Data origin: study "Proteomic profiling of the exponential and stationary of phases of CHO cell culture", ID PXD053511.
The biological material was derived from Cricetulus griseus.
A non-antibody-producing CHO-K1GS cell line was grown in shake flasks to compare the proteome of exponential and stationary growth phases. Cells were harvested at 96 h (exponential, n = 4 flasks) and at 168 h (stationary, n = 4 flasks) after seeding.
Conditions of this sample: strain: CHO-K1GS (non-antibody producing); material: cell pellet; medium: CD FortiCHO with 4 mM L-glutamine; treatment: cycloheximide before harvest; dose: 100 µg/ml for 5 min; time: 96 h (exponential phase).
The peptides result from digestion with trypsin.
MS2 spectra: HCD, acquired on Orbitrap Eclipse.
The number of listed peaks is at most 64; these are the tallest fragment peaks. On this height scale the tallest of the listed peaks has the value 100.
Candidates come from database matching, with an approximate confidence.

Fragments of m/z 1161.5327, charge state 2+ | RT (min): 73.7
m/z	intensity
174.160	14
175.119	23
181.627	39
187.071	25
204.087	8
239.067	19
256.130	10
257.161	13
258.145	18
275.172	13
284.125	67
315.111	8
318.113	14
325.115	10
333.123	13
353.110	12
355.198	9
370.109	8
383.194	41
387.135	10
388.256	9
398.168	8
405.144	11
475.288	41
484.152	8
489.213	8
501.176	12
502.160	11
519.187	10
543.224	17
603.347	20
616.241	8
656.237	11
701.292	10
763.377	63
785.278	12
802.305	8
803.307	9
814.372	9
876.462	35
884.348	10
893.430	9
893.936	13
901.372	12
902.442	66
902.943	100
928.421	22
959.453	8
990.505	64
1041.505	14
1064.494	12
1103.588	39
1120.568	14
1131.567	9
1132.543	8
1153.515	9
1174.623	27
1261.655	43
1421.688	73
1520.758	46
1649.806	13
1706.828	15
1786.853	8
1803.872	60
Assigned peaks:
275.172 y2
388.256 y3
475.288 y4
603.347 y5
763.377 y6
876.462 y7
990.505 y8
1103.588 y9
1174.623 y10
1261.655 y11
1421.688 y12
1520.758 y13
1649.806 y14
1706.828 y15
1803.872 y16
902.442 y16^2+
959.453 y17^2+
187.071 b2
318.113 b3
405.144 b4
519.187 b5
616.241 b6
802.305 b8
901.372 b9
257.161 y2-H2O
258.145 y2-NH3
1786.853 y16-NH3
893.430 y16-H2O^2+
387.135 b4-H2O
501.176 b5-H2O
502.160 b5-NH3
656.237 b7-NH3
785.278 b8-NH3
884.348 b9-NH3
284.125 internal-PGE
315.111 internal-MSN-H2O
333.123 internal-MSN
383.194 internal-PGEV
398.168 internal-NPGE
489.213 internal-LC[+57.0215]QS
543.224 internal-PGEVC[+57.0215]
893.936 y16-H2O^2+ isotope
902.943 y16^2+ isotope
Proposed sequence: GEMSNPGEVC[+57.0215]SALNLC[+57.0215]QSLQK
Estimated probability: 0.99
Calculated monoisotopic mass: 2321.0450 Da; Bonds covered: 18 of 20; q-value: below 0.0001; Precursor neutral mass: 2321.051 Da